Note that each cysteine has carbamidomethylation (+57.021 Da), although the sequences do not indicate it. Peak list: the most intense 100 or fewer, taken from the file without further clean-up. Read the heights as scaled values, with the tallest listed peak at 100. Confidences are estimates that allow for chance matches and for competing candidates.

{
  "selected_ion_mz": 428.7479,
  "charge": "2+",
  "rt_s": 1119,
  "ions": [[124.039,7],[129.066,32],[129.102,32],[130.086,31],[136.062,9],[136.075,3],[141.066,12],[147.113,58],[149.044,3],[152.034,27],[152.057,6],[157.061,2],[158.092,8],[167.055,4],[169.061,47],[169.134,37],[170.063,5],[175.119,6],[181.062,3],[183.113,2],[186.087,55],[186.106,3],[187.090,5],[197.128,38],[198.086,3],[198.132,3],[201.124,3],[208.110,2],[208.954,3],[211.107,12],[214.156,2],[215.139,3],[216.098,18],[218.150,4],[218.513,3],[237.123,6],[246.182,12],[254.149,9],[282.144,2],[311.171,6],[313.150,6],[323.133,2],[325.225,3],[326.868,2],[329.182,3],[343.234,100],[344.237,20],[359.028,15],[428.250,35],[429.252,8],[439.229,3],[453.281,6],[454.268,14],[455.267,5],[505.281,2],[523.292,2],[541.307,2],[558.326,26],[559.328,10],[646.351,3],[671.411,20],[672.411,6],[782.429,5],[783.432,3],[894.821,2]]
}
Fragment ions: 147.113 is y1 +K; 246.182 is y2 +V; 343.234 is y3 +P; 558.326 is y5 +SQ; 671.411 is y6 +I; 186.087 is b2 +GQ; 129.102 is y1-H2O; 130.086 is y1-NH3; 325.225 is y3-H2O; 453.281 is y4-H2O; 454.268 is y4-NH3; 169.061 is b2-NH3; 282.144 is b3-NH3; 158.092 is a2; 169.134 is internal PV-CO; 183.113 is internal IS-H2O; 197.128 is internal PV; 198.086 is internal SQ-H2O; 201.124 is internal IS; 216.098 is internal SQ; 311.171 is internal QIS-H2O; 313.150 is internal SQP; 329.182 is internal QIS; 170.063 is b2-NH3+i; 187.090 is b2+i; 198.132 is internal PV+i; 344.237 is y3+i; 455.267 is y4-NH3+i; 559.328 is y5+i; 672.411 is y6+i
Best hit: GQISQPVK [fairly high, 95%]
Modified residues: none
Formula: C37H65N11O12
Explained intensity: 70%
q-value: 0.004
Protein: Periplasmic chaperone PpiD (ppiD, B4EU57)
Location: 338-345
Organism: Proteus mirabilis
Observed mass: 855.481 Da
Residues whose order the peaks leave open: G1-Q2, S4-Q5

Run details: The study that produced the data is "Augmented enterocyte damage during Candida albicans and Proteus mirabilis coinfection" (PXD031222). The study covers Candida albicans and Proteus mirabilis HI4320. Conditions of this sample: strain: HI4320; medium: KBM cell culture medium; treatment: none (unconditioned medium); time: 5 h. The protease here was trypsin. The experiment used Q Exactive HF as its mass spectrometer.